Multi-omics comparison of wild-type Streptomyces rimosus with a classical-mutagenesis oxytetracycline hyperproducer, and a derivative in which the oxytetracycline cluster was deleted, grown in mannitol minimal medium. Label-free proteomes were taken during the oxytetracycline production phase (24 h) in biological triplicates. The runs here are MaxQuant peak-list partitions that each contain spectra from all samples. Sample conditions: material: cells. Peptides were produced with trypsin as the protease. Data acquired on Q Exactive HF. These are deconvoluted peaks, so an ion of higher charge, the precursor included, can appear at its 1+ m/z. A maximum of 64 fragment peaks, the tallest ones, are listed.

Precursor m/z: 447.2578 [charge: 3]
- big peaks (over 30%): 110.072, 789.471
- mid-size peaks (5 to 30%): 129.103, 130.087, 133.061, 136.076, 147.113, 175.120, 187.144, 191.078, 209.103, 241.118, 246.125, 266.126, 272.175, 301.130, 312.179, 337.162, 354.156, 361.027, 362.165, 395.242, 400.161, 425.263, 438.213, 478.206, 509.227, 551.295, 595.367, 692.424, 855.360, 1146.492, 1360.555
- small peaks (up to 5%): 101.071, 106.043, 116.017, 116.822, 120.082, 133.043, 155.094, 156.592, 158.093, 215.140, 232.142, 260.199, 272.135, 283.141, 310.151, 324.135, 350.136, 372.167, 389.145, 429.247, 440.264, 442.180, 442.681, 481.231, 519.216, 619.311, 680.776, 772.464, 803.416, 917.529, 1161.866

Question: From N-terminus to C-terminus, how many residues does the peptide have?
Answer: Peptide length = 12 residues.

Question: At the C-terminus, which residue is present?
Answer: Arginine, written R.

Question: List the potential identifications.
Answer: LTAHQPPGLLHR [99%]

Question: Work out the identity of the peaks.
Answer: 175.120 is y1, 312.179 is y2, 156.592 is y2++, 425.263 is y3, 595.367 is y5, 692.424 is y6, 789.471 is y7, 395.242 is y7++, 917.529 is y8, 215.140 is b2, 551.295 is b5, 158.093 is y1-NH3, 187.144 is a2, 310.151 is int(TAH), 337.162 is int(AHQ), 438.213 is int(TAHQ), 101.071 is immonium Q, 110.072 is immonium H

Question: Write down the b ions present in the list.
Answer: b2 and b5.

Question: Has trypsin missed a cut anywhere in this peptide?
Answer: Zero.

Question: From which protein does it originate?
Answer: Isopentenyl-diphosphate Delta-isomerase (idi, A0ABY3YUG7), residues 44 to 55.